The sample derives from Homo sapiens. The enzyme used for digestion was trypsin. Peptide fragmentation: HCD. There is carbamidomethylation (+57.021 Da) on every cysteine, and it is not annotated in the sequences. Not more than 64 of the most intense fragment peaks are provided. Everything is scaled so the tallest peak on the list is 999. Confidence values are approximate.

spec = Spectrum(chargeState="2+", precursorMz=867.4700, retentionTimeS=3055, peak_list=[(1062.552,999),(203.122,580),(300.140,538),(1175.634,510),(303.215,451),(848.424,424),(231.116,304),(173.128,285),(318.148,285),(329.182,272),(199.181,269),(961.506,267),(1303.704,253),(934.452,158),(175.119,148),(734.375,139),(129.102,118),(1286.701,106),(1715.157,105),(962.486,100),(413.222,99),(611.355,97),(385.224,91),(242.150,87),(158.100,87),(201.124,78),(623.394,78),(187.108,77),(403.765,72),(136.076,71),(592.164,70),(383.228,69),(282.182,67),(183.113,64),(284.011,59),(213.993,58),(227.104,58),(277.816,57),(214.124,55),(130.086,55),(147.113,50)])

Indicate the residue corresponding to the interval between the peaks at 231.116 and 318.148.
That is a gap of 87.032, so it matches serine (S) (residue mass 87.032).

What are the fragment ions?
147.113 [y1] | 303.215 [y2] | 734.375 [y6] | 848.424 [y7] | 961.506 [y8] | 1062.552 [y9] | 1175.634 [y10] | 1303.704 [y11] | 231.116 [b2] | 318.148 [b3] | 129.102 [y1-H2O] | 130.086 [y1-NH3] | 300.140 [b3-H2O] | 413.222 [b4-H2O] | 203.122 [a2] | 173.128 [int(SI-CO)] | 183.113 [int(SI-H2O)] | 187.108 [int(VS)] | 201.124 [int(SI)] | 242.150 [int(IQ)] | 329.182 [int(SIQ)]

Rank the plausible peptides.
MVSIQITLNNTTDRK
Confidence in the match: 0.90